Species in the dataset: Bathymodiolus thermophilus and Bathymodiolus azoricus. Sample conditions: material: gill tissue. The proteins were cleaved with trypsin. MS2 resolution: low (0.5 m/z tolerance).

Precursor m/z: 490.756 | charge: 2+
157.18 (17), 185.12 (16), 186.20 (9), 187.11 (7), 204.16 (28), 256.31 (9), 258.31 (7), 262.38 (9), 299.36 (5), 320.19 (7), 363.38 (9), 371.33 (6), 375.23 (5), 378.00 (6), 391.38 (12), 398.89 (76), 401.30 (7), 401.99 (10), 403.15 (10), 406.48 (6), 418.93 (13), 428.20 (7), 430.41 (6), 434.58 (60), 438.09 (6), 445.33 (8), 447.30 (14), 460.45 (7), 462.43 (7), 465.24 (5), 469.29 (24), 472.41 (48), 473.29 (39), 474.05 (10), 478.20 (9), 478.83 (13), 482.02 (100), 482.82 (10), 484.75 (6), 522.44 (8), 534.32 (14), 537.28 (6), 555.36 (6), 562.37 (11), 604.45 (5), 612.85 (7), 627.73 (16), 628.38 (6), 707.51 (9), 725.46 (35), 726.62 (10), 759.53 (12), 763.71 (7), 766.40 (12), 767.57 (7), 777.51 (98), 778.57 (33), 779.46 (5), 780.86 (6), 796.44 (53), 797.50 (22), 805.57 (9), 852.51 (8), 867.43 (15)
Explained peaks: 157.18 [a2]; 185.12 [b2]; 204.16 [y2]; 256.31 [b3]; 363.38 [y6++]; 398.89 [y7++]; 401.30 [b4-H2O]; 434.58 [y8++]; 447.30 [y4]; 482.02 [prec-H2O++]; 534.32 [b5]; 562.37 [y5]; 725.46 [y6]; 726.62 [y6 13C]; 777.51 [b7]; 778.57 [b7 13C]; 796.44 [y7]; 797.50 [y7 13C]; 867.43 [y8]
Match: IAAYDKDGK (near certain)
PTMs: none | Formula: C43H69N11O15 | Theoretical neutral mass: 979.4975 Da | Matched intensity: 58% | Residues the ladder does not order: K6-D7, G8-K9